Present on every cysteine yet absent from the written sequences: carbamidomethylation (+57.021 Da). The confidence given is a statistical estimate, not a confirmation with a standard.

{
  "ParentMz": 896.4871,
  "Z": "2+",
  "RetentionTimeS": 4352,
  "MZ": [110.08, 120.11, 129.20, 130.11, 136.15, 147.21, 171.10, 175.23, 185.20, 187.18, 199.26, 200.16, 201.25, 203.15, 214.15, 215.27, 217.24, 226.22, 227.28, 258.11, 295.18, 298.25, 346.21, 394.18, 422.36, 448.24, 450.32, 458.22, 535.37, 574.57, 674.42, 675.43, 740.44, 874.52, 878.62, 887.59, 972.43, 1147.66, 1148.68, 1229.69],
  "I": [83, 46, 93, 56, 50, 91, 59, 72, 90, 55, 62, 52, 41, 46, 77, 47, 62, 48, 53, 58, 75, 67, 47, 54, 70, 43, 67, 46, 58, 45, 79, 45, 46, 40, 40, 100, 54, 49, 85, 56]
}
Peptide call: AAGLHLQESIAEQGVLR, probable, 90%
Calculated monoisotopic mass: 1790.9639 Da; Bond coverage: 5 of 16; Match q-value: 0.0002; Precursor neutral mass: 1790.960 Da
Peaks accounted for: y1+ +R = 175.23 | y9+ = 972.43 | y11+ +QE = 1229.69 | y13++ +HL = 740.44 | b5+ = 450.32 | b4-H2O+ = 295.18 | b7-NH3+ = 674.42 | a6+ = 535.37 | prec-H2O++ = 887.59 | immonium H = 110.08 | b7-NH3+ 13C = 675.43

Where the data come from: Sample details: organism: Salmonella enterica serovar Typhimurium; material: cells; medium: M9CA medium with glucose. Peptides were produced with trypsin as the protease. Instrument of acquisition: Orbitrap Fusion Lumos. Fragments were measured at unit resolution, so match them within 0.5 m/z.